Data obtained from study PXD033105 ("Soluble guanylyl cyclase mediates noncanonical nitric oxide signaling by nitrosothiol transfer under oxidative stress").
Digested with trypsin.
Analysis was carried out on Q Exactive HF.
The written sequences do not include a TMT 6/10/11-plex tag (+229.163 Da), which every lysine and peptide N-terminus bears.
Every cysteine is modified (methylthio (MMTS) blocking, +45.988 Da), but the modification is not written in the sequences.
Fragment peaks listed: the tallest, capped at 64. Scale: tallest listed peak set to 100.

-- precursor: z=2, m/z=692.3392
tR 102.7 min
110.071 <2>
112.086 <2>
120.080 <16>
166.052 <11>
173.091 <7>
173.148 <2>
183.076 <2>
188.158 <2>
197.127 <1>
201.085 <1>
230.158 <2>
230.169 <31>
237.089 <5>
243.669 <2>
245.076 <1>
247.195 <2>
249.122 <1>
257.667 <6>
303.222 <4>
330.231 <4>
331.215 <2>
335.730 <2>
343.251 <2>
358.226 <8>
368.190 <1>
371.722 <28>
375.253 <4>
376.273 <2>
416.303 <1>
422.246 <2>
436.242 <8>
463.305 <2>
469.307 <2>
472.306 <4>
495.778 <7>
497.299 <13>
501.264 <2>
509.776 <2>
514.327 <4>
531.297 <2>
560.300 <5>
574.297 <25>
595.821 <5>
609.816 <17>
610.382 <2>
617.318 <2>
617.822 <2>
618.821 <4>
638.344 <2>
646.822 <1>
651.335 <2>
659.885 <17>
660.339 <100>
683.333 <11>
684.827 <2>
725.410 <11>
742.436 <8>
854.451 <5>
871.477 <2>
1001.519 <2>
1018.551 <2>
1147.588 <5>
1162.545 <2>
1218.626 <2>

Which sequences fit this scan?
- QRIDEFEAM[+15.9949], very high

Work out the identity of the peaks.
Imm-R-NH3 at 112.086, Imm-F at 120.080, y1 at 166.052, y2-CH4SO at 173.091, int(EA-H2O) at 183.076, int(EA) at 201.085, intact tag at 230.169, y2 at 237.089, int(DE) at 245.076, a1 at 330.231, b1 at 358.226, b4^2 at 371.722, b5^2 at 436.242, b2-NH3 at 497.299, b6-NH3^2 at 501.264, b6^2 at 509.776, b2 at 514.327, b7^2 at 574.297, b8^2 at 609.816, b3-NH3 at 610.382, p-CH4SO^2 at 660.339, p-H2O^2 at 683.333, b4-NH3 at 725.410, b4 at 742.436, b5-NH3 at 854.451, b5 at 871.477, b6-NH3 at 1001.519, b6 at 1018.551, b7 at 1147.588, b8 at 1218.626

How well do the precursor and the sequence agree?
-4.7 ppm, based on a calculated m/z of 692.3424.

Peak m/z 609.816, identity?
The ion b8^2 gives the peak at m/z 609.816; it corresponds to the first 8 residues (QRIDEFEA), charge 2+.

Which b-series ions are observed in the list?
b1, b2, b4, b5, b6, b7 and b8.

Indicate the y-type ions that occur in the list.
y1 and y2.